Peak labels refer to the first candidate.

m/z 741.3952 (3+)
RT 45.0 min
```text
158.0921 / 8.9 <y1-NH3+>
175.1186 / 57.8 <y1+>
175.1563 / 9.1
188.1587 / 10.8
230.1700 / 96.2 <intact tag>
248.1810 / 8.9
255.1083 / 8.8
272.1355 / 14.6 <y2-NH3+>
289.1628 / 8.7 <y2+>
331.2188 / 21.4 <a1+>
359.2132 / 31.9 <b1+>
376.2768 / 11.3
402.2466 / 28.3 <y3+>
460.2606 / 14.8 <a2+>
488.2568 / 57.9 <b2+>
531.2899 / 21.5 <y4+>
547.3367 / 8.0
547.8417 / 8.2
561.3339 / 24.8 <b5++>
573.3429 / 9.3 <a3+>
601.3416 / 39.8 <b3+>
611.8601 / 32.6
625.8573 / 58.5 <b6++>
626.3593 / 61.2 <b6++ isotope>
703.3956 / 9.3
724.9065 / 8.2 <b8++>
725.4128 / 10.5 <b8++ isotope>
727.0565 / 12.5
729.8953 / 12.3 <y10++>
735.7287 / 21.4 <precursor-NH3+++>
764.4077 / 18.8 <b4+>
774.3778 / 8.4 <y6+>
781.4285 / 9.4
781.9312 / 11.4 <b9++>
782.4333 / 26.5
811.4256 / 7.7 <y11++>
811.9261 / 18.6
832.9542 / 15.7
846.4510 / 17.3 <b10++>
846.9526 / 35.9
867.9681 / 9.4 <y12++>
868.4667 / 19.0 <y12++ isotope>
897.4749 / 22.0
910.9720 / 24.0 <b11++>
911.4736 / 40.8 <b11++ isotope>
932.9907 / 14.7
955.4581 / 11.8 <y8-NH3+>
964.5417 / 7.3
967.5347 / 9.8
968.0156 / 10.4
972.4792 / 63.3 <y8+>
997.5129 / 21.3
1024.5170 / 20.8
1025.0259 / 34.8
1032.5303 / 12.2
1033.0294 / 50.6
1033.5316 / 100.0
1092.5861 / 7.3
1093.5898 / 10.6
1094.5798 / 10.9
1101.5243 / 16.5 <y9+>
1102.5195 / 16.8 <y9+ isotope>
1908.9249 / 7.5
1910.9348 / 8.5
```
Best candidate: (+229.16)-EELYK(+229.16)EPTNEELNR
Certainty: very high
Monoisotopic mass: 2221.1632 Da | Share of listed intensity explained: 60% | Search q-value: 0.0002 | Organism: Mus musculus | Neutral mass: 2221.164 Da

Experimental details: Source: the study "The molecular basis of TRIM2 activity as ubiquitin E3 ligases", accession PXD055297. Species listed for the study: Homo sapiens and Mus musculus. Conditions of this sample: method: TMT isobaric labelling, high pH reversed-phase fractionation, nanoLC-MS/MS DDA; fraction: fraction 7. The digestion used trypsin. Fragmentation technique: HCD.